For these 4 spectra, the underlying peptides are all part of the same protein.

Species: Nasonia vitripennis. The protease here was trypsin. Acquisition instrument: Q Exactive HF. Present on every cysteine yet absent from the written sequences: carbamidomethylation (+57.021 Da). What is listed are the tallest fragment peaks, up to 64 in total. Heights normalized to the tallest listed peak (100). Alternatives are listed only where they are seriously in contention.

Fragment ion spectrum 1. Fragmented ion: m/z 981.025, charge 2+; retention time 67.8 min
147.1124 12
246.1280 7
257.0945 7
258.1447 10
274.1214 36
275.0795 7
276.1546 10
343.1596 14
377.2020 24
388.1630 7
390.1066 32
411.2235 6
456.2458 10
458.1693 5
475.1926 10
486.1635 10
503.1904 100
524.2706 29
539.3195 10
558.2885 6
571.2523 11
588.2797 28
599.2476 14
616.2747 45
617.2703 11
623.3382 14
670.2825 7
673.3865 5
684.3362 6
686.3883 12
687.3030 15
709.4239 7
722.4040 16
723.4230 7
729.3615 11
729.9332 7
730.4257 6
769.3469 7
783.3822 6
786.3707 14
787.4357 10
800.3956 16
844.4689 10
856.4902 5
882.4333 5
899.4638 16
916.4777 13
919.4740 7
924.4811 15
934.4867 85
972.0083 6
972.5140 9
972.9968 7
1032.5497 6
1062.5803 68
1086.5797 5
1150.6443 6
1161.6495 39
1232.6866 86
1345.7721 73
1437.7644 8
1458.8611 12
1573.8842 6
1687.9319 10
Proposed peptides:
1. ICNDIIAVKPDVVFTEK - firm
Fragment annotation: 147.1124 -> y(1), 246.1280 -> a(2), 258.1447 -> y(2)-18, 274.1214 -> b(2), 275.0795 -> internal-CN, 276.1546 -> y(2), 343.1596 -> internal-NDI, 377.2020 -> y(3), 388.1630 -> b(3), 390.1066 -> internal-CND, 411.2235 -> internal-PDVV, 456.2458 -> internal-NDII, 475.1926 -> a(4), 486.1635 -> b(4)-17, 503.1904 -> b(4), 524.2706 -> y(4), 558.2885 -> internal-PDVVF, 588.2797 -> a(5), 599.2476 -> b(5)-17, 616.2747 -> b(5), 623.3382 -> y(5), 673.3865 -> y(12)^2, 722.4040 -> y(6), 729.3615 -> b(6), 729.9332 -> y(13)^2, 800.3956 -> b(7), 844.4689 -> y(15)^2, 882.4333 -> b(8)-17, 899.4638 -> b(8), 916.4777 -> y(8)-18, 924.4811 -> y(16)^2, 934.4867 -> y(8), 972.0083 -> parent-18^2, 972.5140 -> parent-17^2, 1062.5803 -> y(9), 1161.6495 -> y(10), 1232.6866 -> y(11), 1345.7721 -> y(12), 1437.7644 -> b(13), 1458.8611 -> y(13), 1573.8842 -> y(14), 1687.9319 -> y(15)

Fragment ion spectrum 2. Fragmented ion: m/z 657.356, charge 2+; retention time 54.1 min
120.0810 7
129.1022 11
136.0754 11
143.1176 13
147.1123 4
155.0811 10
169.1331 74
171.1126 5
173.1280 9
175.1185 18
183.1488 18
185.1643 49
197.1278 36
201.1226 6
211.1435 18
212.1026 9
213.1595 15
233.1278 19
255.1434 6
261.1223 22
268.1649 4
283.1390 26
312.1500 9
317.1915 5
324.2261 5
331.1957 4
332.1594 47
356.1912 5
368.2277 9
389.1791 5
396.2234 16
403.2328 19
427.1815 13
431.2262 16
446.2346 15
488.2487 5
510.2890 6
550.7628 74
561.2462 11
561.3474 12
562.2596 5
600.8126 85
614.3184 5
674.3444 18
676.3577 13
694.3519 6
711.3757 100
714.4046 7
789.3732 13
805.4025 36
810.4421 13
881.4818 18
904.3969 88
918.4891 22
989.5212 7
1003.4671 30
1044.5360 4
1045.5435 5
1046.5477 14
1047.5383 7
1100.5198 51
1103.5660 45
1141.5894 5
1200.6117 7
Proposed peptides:
1. LPGGAIEDSSVLR - firm
Fragment annotation: 175.1185 -> y(1), 183.1488 -> a(2), 211.1435 -> b(2), 212.1026 -> internal-PGG, 268.1649 -> b(3), 283.1390 -> internal-PGGA, 368.2277 -> a(5), 396.2234 -> b(5), 600.8126 -> y(12)^2, 676.3577 -> y(6), 805.4025 -> y(7), 918.4891 -> y(8), 989.5212 -> y(9), 1046.5477 -> y(10), 1103.5660 -> y(11), 1200.6117 -> y(12)
Probably mixed in: IVPVDDLDEAAR [z=2] - 213.1595 -> b(2), 317.1915 -> y(3), 446.2346 -> y(4), 674.3444 -> y(6), 789.3732 -> y(7), 904.3969 -> y(8), 1003.4671 -> y(9), 1100.5198 -> y(10)

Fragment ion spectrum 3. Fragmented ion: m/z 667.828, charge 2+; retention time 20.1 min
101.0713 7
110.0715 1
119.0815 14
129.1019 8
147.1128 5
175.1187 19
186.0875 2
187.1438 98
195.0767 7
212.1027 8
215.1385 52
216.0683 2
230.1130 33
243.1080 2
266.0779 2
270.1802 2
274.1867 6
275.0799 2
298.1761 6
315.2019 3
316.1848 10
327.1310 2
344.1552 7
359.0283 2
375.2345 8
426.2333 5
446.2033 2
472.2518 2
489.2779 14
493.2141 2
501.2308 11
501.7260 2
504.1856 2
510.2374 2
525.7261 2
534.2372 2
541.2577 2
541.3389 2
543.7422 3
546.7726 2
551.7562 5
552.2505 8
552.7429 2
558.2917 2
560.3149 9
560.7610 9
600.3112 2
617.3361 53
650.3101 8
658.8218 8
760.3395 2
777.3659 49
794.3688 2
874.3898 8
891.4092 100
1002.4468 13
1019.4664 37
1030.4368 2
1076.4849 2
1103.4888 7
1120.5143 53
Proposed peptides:
1. TLTQNCGANTVR - firm
Fragment annotation: 101.0713 -> immonium Q, 175.1187 -> y(1), 186.0875 -> internal-AN, 187.1438 -> a(2), 212.1027 -> internal-TQ-18, 215.1385 -> b(2), 230.1130 -> internal-TQ, 243.1080 -> internal-QN, 274.1867 -> y(2), 275.0799 -> internal-NC, 298.1761 -> b(3)-18, 316.1848 -> b(3), 344.1552 -> internal-TQN, 375.2345 -> y(3), 426.2333 -> b(4)-18, 446.2033 -> y(8)^2, 472.2518 -> y(4)-17, 489.2779 -> y(4), 501.2308 -> y(9)-18^2, 501.7260 -> y(9)-17^2, 504.1856 -> internal-TQNC, 510.2374 -> y(9)^2, 541.2577 -> b(5)-17, 551.7562 -> y(10)-18^2, 552.2505 -> y(10)-17^2, 558.2917 -> b(5), 560.3149 -> y(5), 560.7610 -> y(10)^2, 600.3112 -> y(6)-17, 617.3361 -> y(6), 658.8218 -> parent-18^2, 760.3395 -> y(7)-17, 777.3659 -> y(7), 874.3898 -> y(8)-17, 891.4092 -> y(8), 1002.4468 -> y(9)-17, 1019.4664 -> y(9), 1103.4888 -> y(10)-17, 1120.5143 -> y(10)

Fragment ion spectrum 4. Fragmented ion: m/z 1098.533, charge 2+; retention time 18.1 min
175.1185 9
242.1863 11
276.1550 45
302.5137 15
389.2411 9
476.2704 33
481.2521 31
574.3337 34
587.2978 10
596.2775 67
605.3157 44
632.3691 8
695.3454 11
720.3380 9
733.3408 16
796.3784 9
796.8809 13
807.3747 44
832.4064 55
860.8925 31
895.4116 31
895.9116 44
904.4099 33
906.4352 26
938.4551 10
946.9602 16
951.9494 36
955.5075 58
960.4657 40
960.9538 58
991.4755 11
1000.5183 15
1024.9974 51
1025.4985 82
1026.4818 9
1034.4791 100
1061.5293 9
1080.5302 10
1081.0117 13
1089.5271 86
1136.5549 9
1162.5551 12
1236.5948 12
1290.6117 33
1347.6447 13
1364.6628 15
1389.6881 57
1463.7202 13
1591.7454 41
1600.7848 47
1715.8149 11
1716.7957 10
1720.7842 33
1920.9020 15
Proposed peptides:
1. KGSAHDHVQTTQVSDESLKE - firm
Fragment annotation: 242.1863 -> internal-LK, 276.1550 -> y(2), 389.2411 -> y(3), 476.2704 -> y(4), 481.2521 -> b(5), 587.2978 -> y(5)-18, 596.2775 -> b(6), 605.3157 -> y(5), 695.3454 -> b(13)^2, 720.3380 -> y(6), 733.3408 -> b(7), 796.3784 -> b(15)^2, 796.8809 -> b(15)^2+i, 807.3747 -> y(7), 832.4064 -> b(8), 860.8925 -> b(16)^2, 895.4116 -> b(17)-18^2, 895.9116 -> b(17)-17^2, 904.4099 -> b(17)^2, 906.4352 -> y(8), 951.9494 -> b(18)-18^2, 960.4657 -> b(9), 960.9538 -> b(18)^2, 1024.9974 -> b(19)^2, 1025.4985 -> b(19)^2+i, 1034.4791 -> y(19)^2, 1061.5293 -> b(10), 1089.5271 -> parent-18^2, 1162.5551 -> b(11), 1236.5948 -> y(11), 1290.6117 -> b(12), 1347.6447 -> y(12)-17, 1364.6628 -> y(12), 1389.6881 -> b(13), 1463.7202 -> y(13), 1591.7454 -> b(15), 1600.7848 -> y(14), 1715.8149 -> y(15), 1720.7842 -> b(16), 1920.9020 -> b(18)

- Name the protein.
  T-complex protein 1 subunit gamma (A0A7M6UMW5).

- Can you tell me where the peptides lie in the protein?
  LPGGAIEDSSVLR (207-219), ICNDIIAVKPDVVFTEK (281-297), TLTQNCGANTVR (453-464), KGSAHDHVQTTQVSDESLKE (531-550).

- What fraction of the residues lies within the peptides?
  Residues covered: 62; residues in the protein: 550; coverage: 11%.